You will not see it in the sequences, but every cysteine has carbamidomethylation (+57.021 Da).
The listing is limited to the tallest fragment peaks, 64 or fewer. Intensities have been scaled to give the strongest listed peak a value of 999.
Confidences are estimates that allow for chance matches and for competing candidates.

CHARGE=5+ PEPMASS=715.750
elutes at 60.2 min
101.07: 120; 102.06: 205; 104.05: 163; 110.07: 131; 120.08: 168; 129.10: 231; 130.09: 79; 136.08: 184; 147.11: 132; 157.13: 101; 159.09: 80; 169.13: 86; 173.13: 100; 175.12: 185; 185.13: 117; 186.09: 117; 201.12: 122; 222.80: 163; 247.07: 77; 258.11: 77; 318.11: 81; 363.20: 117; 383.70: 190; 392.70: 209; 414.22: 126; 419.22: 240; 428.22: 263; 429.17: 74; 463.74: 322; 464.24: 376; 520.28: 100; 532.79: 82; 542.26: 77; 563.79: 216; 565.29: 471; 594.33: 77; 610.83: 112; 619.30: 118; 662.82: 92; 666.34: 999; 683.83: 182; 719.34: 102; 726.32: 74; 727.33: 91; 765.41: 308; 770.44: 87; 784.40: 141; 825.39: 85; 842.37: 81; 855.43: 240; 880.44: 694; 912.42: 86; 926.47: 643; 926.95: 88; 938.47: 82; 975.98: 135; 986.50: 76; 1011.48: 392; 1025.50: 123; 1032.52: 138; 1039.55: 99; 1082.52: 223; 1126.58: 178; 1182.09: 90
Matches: {"TERPVNSAALSPNYDHVVLGGGQEAMDVTTTSTR selected as M+1": "90%"}
Share of listed intensity explained: 76%
Bonds covered: 18 of 33
Taxon: Homo sapiens
Precursor neutral mass: 3573.714 Da (M+1 peak)
Residues whose order the peaks leave open: T1-S7, P12-V18, G21-Q23, S32-T33
Fragment assignments: 101.07 is imm Q, 102.06 is imm E, 104.05 is imm M, 110.07 is imm H, 136.08 is imm Y, 157.13 is int. AL-28, 173.13 is int. LS-28, 175.12 is y1, 185.13 is int. AL, 186.09 is int. GQ, 201.12 is int. LS, 247.07 is int. MD, 258.11 is int. QE, 318.11 is int. AMD, 363.20 is y3, 383.70 is b7-18^2, 392.70 is b7^2, 419.22 is b8-18^2, 428.22 is b8^2, 463.74 is b9^2, 464.24 is y4, 520.28 is b10^2, 563.79 is b11^2, 565.29 is y5, 666.34 is y6, 726.32 is int. PNYDHV, 727.33 is y14^2, 765.41 is y7, 784.40 is b7, 855.43 is b8, 880.44 is y8, 926.47 is b9, 975.98 is b18^2, 1011.48 is y9, 1032.52 is b19^2, 1039.55 is b10, 1082.52 is y10, 1126.58 is b11, 1182.09 is b23^2

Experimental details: Organism of origin: Homo sapiens. The sample: material: kidney tissue; method: LC-MS/MS, Q Exactive HF. Digest: trypsin. MS2 fragmentation method: HCD.